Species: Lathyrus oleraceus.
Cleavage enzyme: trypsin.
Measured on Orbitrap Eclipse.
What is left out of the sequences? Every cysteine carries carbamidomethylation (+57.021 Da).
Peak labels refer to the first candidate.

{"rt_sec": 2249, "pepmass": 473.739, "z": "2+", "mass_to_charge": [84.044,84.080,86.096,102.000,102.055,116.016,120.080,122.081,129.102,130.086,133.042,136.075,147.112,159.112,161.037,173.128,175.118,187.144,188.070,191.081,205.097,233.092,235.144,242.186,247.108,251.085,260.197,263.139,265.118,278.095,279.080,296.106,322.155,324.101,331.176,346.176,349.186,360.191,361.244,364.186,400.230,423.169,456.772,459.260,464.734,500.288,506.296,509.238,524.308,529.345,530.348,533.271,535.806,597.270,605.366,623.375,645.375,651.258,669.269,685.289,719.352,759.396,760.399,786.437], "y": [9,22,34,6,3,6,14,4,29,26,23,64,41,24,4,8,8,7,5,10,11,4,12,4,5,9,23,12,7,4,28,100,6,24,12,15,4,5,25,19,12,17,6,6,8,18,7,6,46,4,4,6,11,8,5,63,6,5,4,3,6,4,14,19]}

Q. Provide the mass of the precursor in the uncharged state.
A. Applying (m/z − 1.00728) × 2 yields 945.463 Da.

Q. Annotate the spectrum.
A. 84.080 imm. K-NH3, 86.096 imm. L/I, 129.102 y1-H2O, 130.086 y1-NH3, 133.042 a1, 136.075 imm. Y, 147.112 y1, 235.144 internal-YV-CO, 242.186 y2-H2O, 247.108 internal-YT-H2O, 260.197 y2, 263.139 internal-YV, 265.118 internal-YT, 296.106 a2, 324.101 b2, 346.176 internal-VYT-H2O, 361.244 y3, 364.186 internal-VYT, 423.169 b3, 464.734 precursor-H2O(2+), 506.296 y4-H2O, 524.308 y4, 605.366 y5-H2O, 623.375 y5, 669.269 b5-H2O, 786.437 y6

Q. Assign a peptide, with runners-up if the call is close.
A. CYVYTIK, probability 99%

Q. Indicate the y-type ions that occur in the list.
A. y1, y2, y3, y4, y5 and y6.